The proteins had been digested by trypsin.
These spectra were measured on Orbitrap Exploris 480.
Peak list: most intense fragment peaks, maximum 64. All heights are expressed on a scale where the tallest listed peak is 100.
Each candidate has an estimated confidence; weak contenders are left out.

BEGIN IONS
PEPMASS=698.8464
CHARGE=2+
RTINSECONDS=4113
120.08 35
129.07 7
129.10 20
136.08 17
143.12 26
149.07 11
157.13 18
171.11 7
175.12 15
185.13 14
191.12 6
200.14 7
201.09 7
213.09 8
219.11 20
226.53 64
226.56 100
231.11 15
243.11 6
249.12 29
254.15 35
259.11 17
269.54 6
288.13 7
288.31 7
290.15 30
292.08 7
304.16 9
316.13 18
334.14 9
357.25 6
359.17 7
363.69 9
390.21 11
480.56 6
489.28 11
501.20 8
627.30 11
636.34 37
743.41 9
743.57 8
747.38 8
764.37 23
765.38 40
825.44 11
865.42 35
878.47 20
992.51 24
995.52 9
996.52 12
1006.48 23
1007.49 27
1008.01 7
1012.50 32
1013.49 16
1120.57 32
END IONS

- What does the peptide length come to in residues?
  Length: 12 residues.

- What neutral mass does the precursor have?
  1395.678 Da, i.e. (m/z − 1.00728) × 2.

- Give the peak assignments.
    175.12 y1
  390.21 y3
  489.28 y4
  636.34 y5
  765.38 y6
  878.47 y7
  992.51 y8
  1120.57 y10
  334.14 b3
  1007.49 b9
  747.38 y6-H2O
  259.11 b2-H2O
  316.13 b3-H2O
  501.20 b5-H2O
  249.12 a2
  120.08 immonium F

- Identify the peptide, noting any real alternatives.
  EFGANLEFVTNR (prob. 99%)